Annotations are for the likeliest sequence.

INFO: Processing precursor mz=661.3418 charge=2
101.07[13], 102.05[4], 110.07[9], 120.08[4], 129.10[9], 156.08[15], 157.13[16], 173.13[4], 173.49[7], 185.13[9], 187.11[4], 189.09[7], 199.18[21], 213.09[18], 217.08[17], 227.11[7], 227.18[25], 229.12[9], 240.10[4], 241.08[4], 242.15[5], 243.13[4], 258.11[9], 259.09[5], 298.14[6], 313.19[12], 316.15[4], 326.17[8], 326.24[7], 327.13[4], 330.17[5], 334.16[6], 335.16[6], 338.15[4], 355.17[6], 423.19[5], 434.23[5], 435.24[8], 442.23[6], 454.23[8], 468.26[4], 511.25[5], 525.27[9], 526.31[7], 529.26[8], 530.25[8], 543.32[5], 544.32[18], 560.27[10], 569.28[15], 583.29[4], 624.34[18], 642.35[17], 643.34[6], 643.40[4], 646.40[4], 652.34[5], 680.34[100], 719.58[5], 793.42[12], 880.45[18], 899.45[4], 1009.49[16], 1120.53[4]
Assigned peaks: imm(Q) 101.07; imm(E) 102.05; imm(H) 110.07; y1 156.08; a2 157.13; b2 185.13; internal-ES-CO 189.09; internal-PD 213.09; internal-ES 217.08; y2 227.11; internal-DI 229.12; internal-QE-H2O 240.10; internal-LQ 242.15; internal-QE 258.11; b3 313.19; internal-IPD 326.17; internal-ESI 330.17; y3-NH3 338.15; y3 355.17; b4 442.23; internal-PDIQ 454.23; y4 468.26; b5-H2O 511.25; internal-PDIQA 525.27; b5 529.26; y10-H2O 2+ 560.27; y10 2+ 569.28; y5 583.29; b6-H2O 624.34; b6 642.35; p-H2O 2+ 652.34; y6 680.34; y7 793.42; y8 880.45; y9 1009.49; y10-NH3 1120.53
Best match: ALQESIPDIQAH (high, 99%)
PTMs: none
Chemical formula: C57H92N16O20
Monoisotopic mass: 1320.6674 Da
Mass error: +1.3 ppm
Intensity explained: 69%
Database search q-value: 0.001
From protein: Glutamate--cysteine ligase regulatory subunit (GCLM, P48507)

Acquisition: The sample analysed here came from Homo sapiens. Peptides analyzed as is, no protease digest. Precursors were fragmented using HCD; instrument: Orbitrap Fusion.